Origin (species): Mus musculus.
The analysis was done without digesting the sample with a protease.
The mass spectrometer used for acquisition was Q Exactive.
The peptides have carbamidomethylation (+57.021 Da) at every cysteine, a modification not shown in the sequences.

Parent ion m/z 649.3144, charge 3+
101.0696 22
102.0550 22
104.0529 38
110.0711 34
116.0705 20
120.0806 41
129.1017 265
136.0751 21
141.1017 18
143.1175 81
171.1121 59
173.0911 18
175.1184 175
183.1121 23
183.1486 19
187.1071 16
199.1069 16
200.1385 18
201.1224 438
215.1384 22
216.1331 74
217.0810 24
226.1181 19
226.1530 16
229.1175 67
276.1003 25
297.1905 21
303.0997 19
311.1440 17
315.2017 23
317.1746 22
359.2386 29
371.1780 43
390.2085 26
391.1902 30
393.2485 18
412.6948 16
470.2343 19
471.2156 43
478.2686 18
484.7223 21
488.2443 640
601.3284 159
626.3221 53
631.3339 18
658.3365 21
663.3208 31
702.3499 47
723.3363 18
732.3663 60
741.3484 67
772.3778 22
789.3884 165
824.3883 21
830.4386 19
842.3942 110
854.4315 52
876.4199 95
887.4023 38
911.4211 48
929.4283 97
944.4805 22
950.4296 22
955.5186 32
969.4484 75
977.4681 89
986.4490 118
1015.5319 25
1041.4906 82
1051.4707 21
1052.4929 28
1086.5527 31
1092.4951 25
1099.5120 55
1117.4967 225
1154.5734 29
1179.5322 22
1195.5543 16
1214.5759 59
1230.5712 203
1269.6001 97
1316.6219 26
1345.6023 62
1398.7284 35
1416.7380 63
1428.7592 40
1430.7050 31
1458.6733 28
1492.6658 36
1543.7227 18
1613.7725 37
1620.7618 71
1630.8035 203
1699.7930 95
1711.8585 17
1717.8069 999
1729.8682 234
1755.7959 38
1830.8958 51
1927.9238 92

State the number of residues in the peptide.
17 residues.

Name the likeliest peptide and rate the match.
- DLPKREDDTSGMLPTDR, 0.99

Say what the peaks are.
imm(E) (102.06); imm(M) (104.05); internal PT-CO (171.11); y1 (175.12); internal PT (199.11); a2 (201.12); internal DT (217.08); internal PK (226.15); b2 (229.12); internal SGM (276.10); y3 (391.19); y4-H2O (470.23); y4-NH3 (471.22); y4 (488.24); y5 (601.33); internal PKRED (626.32); y6 (732.37); internal PKREDD (741.35); y7 (789.39); b7 (854.43); y8 (876.42); y9 (977.47); b9-H2O (1052.49); y10 (1092.50); b12 (1345.60); b13 (1458.67); y13 (1492.67); y14 (1620.76); y15-H2O (1699.79); y15 (1717.81); y16 (1830.90)

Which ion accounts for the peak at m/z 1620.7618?
m/z 1620.7618: y14, the last 14 residues (KREDDTSGMLPTDR), charge 1+.

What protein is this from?
LIM domain only 7 (Lmo7, A0AAQ4VMW3), residues 1439 to 1455.

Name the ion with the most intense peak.
m/z 1717.8069, ion y15, the last 15 residues (PKREDDTSGMLPTDR), charge 1+.

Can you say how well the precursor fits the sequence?
Computed m/z 649.3143, giving +0.1 ppm error.